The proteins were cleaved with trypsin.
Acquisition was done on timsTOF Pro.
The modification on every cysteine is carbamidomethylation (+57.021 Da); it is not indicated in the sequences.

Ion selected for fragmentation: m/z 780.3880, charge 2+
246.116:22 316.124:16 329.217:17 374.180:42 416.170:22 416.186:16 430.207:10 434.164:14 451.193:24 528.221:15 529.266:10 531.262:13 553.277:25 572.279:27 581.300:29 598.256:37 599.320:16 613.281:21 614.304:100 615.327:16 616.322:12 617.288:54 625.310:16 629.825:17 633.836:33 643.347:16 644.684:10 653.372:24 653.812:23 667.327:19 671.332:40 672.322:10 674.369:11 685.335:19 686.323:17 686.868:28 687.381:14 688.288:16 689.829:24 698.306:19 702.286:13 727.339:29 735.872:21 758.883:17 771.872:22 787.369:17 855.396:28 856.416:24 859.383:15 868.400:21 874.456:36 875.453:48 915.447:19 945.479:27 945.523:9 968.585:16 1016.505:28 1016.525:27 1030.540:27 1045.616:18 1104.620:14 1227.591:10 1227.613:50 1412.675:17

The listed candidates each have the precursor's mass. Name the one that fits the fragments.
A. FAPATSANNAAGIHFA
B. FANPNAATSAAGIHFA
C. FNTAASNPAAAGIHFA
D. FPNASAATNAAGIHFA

B, that is, FANPNAATSAAGIHFA. b and y ion matches: 5 for A, 13 for B, 4 for C and 5 for D.

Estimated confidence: 99%
Peak identities:
- b3-NH3+, 316.124
- y3+, 374.180
- b4+, 430.207
- b6-NH3+, 598.256
- y13++, 614.304
- y6+, 615.327
- b14-NH3++, 653.812
- y14++, 671.332
- b7+, 686.323
- b15-NH3++, 727.339
- b15++, 735.872
- prec-NH3++, 771.872
- b8+, 787.369
- y9-H2O+, 856.416
- y9+, 874.456
- y10+, 945.479
- y11+, 1016.525
- y13+, 1227.613
- y15+, 1412.675